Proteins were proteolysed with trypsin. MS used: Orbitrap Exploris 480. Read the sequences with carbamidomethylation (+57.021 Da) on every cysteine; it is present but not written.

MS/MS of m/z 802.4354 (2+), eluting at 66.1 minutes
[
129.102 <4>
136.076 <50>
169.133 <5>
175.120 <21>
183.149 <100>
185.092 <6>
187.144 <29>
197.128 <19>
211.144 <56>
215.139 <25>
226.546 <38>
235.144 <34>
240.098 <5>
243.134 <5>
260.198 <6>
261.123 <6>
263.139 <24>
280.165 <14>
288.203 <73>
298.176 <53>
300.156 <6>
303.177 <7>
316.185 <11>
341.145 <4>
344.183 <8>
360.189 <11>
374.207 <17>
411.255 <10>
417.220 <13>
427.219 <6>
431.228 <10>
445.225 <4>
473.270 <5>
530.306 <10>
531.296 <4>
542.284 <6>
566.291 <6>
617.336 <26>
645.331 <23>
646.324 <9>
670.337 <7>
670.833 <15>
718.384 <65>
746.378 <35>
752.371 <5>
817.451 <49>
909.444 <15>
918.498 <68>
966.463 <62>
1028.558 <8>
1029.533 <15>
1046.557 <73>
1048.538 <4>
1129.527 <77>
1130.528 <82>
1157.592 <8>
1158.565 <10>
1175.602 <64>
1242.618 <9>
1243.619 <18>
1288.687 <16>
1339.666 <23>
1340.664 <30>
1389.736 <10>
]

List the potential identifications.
{"LTTLEQTVTSLNQR": "high"}

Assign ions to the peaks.
y1	175.12
a2	187.14
b2-H2O	197.13
b2	215.14
b3-H2O	298.18
y2	303.18
b3	316.19
internal TLE	344.18
b4-H2O	411.26
y3	417.22
y4	530.31
y5	617.34
y6	718.38
y7	817.45
y8	918.50
y9-NH3	1029.53
y9	1046.56
y10-H2O	1157.59
y10-NH3	1158.57
y10	1175.60
y11	1288.69
y12	1389.74
Further peaks fit a co-eluting peptide: VYPIYGYTGGGADLR, charge 2, m/z 801.40; its peaks: b2 263.14, y2 288.20, b3 360.19, y7 645.33, y8 746.38, y9 909.44, y10 966.46, y11 1129.53, y12 1242.62, y13 1339.67